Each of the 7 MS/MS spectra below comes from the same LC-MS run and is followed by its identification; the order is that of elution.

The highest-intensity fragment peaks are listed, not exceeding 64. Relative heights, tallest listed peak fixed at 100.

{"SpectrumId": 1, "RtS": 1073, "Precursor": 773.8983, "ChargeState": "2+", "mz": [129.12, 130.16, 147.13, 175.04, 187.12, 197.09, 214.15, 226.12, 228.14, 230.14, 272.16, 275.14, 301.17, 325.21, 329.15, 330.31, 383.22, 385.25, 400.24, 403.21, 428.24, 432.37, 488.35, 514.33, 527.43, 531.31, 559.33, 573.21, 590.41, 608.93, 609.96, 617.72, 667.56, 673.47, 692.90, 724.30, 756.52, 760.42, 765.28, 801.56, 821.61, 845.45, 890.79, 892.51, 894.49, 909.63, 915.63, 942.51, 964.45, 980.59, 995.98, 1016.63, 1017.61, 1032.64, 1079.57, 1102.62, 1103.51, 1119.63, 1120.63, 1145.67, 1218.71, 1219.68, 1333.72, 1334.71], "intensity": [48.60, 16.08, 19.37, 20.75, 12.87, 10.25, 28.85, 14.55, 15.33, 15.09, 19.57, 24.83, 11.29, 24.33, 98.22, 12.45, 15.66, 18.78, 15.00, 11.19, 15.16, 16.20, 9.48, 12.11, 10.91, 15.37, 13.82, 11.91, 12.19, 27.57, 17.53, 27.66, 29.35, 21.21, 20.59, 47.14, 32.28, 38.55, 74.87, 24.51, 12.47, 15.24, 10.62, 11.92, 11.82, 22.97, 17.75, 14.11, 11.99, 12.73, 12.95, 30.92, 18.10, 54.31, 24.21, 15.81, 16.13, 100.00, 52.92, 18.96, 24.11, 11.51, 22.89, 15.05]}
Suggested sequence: VNDVCTNGQDLIKK, confident
Matched intensity: 53% | Order taken from the database: G8-I12
Fragment assignments: y10 1119.63 | b3 329.15 | parent-H2O(2+) 765.28 | y10+i 1120.63 | y1-H2O 129.12 | y13(2+) 724.30 | y9 1016.63 | y12(2+) 667.56 | b2 214.15 | y2 275.14 | y7 801.56 | y11 1218.71 | y12 1333.72 | y1 147.13 | y9+i 1017.61 | y8 915.63 | y10-NH3 1102.62 | b5 531.31 | b4 428.24 | y12+i 1334.71 | a4 400.24 | b5-NH3 514.33 | y11+i 1219.68 | a3 301.17 | b2-NH3 197.09

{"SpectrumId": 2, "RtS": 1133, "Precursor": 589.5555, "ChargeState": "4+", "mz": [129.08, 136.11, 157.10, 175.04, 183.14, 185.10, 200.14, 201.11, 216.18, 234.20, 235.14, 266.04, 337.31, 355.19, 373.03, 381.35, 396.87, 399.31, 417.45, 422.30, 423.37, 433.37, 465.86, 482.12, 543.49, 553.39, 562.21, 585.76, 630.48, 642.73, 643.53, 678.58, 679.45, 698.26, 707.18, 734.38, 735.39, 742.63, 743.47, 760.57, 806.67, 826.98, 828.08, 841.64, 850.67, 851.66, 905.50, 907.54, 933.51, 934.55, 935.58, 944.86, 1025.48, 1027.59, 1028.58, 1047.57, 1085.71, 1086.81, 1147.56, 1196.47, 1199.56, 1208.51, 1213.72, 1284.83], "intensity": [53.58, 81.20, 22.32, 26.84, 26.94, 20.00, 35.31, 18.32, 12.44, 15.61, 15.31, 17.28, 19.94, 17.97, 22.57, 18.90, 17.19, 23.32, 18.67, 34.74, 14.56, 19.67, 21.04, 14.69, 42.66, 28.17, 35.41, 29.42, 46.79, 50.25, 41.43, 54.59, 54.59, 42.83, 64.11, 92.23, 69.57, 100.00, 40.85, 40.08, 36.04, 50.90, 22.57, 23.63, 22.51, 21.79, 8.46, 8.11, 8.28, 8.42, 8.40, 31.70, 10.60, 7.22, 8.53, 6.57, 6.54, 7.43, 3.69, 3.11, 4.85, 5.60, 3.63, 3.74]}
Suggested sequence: QSAEEQAQAQAQAQAAAEKLRK, confident
Matched intensity: 24% | Order taken from the database: Q1-S2, A3-Q8, A13-K22
Fragment assignments: y14(2+) 742.63 | y13(2+) 707.18 | y1-H2O 129.08 | y12(2+) 642.73 | y10(2+) 543.49 | y15(2+) or b16(2+) 806.67 | y6(2+) or b7(2+) 373.03 | y5(2+) or b6(2+) 337.31 | b2 216.18 | y10 1085.71 | y12 1284.83 | y11 1213.72

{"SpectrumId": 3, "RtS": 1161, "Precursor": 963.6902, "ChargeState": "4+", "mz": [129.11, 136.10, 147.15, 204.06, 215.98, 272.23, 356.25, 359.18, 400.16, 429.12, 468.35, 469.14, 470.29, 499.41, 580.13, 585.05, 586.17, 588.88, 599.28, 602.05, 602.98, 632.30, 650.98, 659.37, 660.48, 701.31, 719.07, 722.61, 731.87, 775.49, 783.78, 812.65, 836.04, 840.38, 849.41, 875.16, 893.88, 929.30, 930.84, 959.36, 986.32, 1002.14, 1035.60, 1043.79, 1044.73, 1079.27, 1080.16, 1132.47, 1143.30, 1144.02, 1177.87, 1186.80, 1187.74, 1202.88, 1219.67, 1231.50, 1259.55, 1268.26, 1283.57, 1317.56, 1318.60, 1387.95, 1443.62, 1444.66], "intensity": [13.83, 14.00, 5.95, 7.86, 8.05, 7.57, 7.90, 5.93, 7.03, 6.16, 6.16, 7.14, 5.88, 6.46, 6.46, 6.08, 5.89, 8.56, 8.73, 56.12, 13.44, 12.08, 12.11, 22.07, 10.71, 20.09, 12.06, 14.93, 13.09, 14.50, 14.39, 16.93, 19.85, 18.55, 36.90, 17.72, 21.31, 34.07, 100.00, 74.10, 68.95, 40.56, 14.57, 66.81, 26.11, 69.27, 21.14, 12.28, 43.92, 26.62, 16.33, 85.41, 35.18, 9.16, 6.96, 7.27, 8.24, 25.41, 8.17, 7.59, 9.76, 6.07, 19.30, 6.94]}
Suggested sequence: YKNNEAEPSGNLYSGAADGGADVKPQSGDTENQQSPR, confident
Matched intensity: 53% | Order taken from the database: Y1-E7, P8-L12, G15-A16, G19-K24, P25-D29, T30-Q34, P36-R37
Fragment assignments: y24(2+) 1186.80 | y8 959.36 | y21(2+) 1079.27 | y19(2+) 986.32 | y20(2+) 1043.79 | y23(2+) 1143.30 | y30(3+) 1002.14 | b7 849.41 | b8-NH3 or y17(2+) 929.30 | y25(2+) 1268.26 | b12(2+) 659.37 | y15(2+) or b25(3+) 836.04 | y13 1443.62 | y7-H2O 840.38 | y13(2+) 722.61 | Imm-Y 136.10 | b23-NH3(2+) or b23-H2O(2+) 1132.47 | b5-NH3 632.30 | y25-NH3(2+) or y25-H2O(2+) 1259.55 | y2 272.23 | y4-H2O 469.14 | y3 359.18

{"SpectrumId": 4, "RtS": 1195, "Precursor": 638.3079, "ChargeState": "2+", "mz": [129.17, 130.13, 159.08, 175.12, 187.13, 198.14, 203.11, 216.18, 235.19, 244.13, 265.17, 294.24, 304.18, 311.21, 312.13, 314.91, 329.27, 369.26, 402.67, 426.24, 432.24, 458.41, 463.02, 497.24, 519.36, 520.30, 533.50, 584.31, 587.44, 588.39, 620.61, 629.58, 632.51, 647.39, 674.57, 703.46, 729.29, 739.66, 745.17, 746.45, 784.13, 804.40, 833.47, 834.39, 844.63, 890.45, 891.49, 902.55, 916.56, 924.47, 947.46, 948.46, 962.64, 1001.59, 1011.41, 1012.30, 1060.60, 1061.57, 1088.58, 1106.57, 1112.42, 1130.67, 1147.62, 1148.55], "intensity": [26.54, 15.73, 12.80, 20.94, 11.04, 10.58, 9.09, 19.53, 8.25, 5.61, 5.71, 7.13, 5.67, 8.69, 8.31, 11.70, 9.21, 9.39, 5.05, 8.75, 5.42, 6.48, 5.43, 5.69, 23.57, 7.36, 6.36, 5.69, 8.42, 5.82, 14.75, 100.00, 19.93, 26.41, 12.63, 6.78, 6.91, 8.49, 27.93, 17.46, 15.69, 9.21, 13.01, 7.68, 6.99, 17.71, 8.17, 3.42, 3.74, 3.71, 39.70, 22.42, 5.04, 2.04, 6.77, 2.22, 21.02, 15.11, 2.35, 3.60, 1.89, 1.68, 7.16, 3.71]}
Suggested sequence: QSLGGWQSQER, confident
Matched intensity: 56% | Order taken from the database: none
Fragment assignments: parent-H2O(2+) 629.58 | y8 947.46 | y5 647.39 | y4 519.36 | y8+i 948.46 | y9 1060.60 | y1 175.12 | b2 216.18 | y7 890.45 | y9+i 1061.57 | y6 833.47 | Imm-W 159.08 | b2-H2O 198.14 | b4-NH3 369.26 | b3 329.27 | b5-NH3 426.24 | b3-H2O 311.21 | y7+i 891.49 | y6+i 834.39 | y4+i 520.30 | y10 1147.62 | y2 304.18 | y3 432.24 | y10+i 1148.55 | y10-NH3 1130.67

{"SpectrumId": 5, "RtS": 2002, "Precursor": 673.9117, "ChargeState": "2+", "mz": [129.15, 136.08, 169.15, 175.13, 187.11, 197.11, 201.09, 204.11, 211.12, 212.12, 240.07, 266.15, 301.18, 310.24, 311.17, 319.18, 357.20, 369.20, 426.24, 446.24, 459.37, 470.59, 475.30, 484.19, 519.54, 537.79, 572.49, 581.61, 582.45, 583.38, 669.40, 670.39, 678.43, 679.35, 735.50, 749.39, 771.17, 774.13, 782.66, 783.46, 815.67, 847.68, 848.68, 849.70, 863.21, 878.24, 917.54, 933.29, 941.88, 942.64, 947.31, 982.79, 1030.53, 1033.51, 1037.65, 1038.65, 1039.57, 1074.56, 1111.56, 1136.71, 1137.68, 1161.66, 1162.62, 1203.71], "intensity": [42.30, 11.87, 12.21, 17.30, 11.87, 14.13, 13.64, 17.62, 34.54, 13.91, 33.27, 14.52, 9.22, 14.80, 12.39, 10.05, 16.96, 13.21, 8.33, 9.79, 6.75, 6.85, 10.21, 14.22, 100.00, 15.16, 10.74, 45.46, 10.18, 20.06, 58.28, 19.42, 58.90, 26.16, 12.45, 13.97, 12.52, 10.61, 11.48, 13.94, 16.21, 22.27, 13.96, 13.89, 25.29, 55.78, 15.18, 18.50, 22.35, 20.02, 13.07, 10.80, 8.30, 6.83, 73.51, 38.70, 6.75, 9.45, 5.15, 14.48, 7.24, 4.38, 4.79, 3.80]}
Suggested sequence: LPVPSAIPKPATR, confident
Matched intensity: 39% | Order taken from the database: L1-P2, P4-I7, K9-T12
Fragment assignments: y10(2+) 519.54 | y10 1037.65 | b7 678.43 | y6 669.40 | y10+i 1038.65 | b2 211.12 | b7+i 679.35 | y6+i 670.39 | y1 175.13 | b3 310.24 | y11 1136.71 | y5 572.49 | y4-H2O 426.24 | y11+i 1137.68

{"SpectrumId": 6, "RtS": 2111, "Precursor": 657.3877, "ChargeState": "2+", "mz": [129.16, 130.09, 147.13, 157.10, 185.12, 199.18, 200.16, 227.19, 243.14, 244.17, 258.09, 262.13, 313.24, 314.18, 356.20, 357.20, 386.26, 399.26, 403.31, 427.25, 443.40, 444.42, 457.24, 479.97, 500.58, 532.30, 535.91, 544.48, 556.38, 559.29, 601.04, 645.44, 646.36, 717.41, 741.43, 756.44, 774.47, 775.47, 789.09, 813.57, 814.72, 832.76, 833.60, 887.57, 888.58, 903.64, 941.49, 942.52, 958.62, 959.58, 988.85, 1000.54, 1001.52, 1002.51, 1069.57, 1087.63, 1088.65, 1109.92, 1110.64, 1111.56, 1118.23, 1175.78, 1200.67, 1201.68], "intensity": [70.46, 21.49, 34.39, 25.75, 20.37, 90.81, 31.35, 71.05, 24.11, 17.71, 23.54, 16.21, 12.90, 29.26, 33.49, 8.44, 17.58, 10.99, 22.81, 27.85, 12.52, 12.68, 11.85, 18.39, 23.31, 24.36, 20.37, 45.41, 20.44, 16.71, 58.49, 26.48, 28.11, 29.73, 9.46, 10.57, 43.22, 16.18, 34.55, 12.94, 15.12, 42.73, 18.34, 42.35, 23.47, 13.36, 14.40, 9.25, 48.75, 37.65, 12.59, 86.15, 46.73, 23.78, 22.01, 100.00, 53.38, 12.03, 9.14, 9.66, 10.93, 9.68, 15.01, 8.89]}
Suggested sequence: ILEALEIEKQK, confident
Matched intensity: 56% | Order taken from the database: K9-Q10
Fragment assignments: y9 1087.63 | a2 199.18 | b2 227.19 | y1-H2O 129.16 | y10(2+) 601.04 | y9+i 1088.65 | y8 958.62 | y9(2+) 544.48 | y6 774.47 | y7 887.57 | y8+i 959.58 | y1 147.13 | b3 356.20 | b4 427.25 | y5 645.44 | y4 532.30 | y7+i 888.58 | y3 403.31 | y9-H2O 1069.57 | y8(2+) 479.97 | y3-NH3 386.26 | y6+i 775.47 | y10 1200.67 | y7(2+) 444.42 | a4 399.26 | y6-H2O 756.44 | y10+i 1201.68 | b3+i 357.20

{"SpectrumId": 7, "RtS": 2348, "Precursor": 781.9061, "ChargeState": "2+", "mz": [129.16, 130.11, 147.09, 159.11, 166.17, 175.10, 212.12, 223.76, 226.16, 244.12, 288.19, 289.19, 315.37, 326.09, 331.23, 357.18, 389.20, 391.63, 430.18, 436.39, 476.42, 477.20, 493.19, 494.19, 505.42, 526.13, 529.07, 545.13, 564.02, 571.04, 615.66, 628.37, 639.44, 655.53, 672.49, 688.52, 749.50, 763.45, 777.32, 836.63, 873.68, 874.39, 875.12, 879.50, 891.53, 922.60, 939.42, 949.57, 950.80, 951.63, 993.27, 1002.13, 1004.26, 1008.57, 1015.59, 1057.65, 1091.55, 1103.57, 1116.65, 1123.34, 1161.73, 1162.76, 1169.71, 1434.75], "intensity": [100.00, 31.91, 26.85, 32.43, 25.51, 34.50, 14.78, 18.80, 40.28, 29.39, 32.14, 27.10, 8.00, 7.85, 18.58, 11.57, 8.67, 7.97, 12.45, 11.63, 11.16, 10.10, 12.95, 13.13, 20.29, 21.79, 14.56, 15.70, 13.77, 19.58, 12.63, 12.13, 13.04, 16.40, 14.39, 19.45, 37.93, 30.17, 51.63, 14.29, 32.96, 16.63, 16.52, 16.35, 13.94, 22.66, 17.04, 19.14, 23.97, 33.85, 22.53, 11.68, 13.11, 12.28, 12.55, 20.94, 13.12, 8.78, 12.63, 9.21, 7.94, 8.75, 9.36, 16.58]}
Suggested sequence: KDLDTVQTWSLEK, confident
Matched intensity: 29% | Order taken from the database: T5-V6, T8-W9, L11-E12
Fragment assignments: y1-H2O 129.16 | b2-H2O 226.16 | Imm-W 159.11 | y6 763.45 | b2 244.12 | y1 147.09 | y7-NH3 874.39 | y12 1434.75 | b6 672.49 | y7 891.53 | y9 1091.55 | b3 357.18 | y4 476.42 | y3 389.20 | b7-H2O(2+) 391.63

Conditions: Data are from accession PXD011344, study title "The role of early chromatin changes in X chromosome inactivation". Organism(s): Mus musculus. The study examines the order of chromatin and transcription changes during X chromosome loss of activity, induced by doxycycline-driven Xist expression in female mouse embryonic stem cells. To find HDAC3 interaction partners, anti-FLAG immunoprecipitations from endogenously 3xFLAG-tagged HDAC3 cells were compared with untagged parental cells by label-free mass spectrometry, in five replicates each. Nuclear extracts, anti-FLAG M2 magnetic bead IP, on-bead trypsin/LysC digestion, C18 StageTip desalting; nano-LC on 50 cm C18 column, 100 min gradient, Orbitrap Fusion with HCD fragmentation and ion trap MS2; label-free quantification. Sample details: strain: TX1072 female embryonic stem cell line or derived clone; material: embryonic stem cell nuclear extract; extract: anti-FLAG immunoprecipitation, on-bead digest. Digested with trypsin. Instrument used: Orbitrap Fusion. Fragmentation used: HCD. The fragment scans are low resolution (about ±0.5 m/z).